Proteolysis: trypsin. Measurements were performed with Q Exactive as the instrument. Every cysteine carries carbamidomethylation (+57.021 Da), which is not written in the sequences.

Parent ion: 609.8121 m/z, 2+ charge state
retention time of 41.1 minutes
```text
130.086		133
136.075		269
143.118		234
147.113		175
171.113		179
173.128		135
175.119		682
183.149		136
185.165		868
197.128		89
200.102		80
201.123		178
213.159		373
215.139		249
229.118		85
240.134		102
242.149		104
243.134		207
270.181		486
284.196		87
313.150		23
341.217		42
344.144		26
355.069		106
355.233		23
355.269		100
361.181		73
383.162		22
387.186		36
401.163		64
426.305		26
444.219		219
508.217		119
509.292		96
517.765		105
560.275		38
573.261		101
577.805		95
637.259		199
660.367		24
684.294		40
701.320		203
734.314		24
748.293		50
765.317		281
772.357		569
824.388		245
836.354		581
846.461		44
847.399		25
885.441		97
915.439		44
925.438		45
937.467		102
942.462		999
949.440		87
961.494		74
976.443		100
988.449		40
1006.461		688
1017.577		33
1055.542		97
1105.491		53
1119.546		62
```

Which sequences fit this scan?
VLGLAQEM(ox)ADR (99%)

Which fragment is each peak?
942.46 is y_9-CH4SO, 185.17 is a_2, 1006.46 is y_9, 175.12 is y_1, 836.35 is y_7, 772.36 is y_7-CH4SO, 270.18 is b_3, 213.16 is b_2, 765.32 is y_6, 143.12 is int. LG-CO, 444.22 is y_4-CH4SO, 701.32 is y_6-CH4SO, 637.26 is y_5, 171.11 is int. LG, 508.22 is y_4, 242.15 is int. GLA, 573.26 is y_5-CH4SO, 885.44 is y_8-CH4SO, 1055.54 is y_10-CH4SO, 949.44 is y_8, 284.20 is int. LGL, 200.10 is int. AQ, 361.18 is y_3, 1119.55 is y_10, 748.29 is y_6-NH3, 988.45 is y_9-H2O, 560.28 is y_10^2, 355.23 is int. LGLA, 383.16 is y_6^2

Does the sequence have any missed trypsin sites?
No missed sites.

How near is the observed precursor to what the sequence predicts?
The expected m/z is 609.8110, making the error +1.8 ppm.

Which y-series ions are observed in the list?
y1, y3, y4, y5, y6, y7, y8, y9 and y10.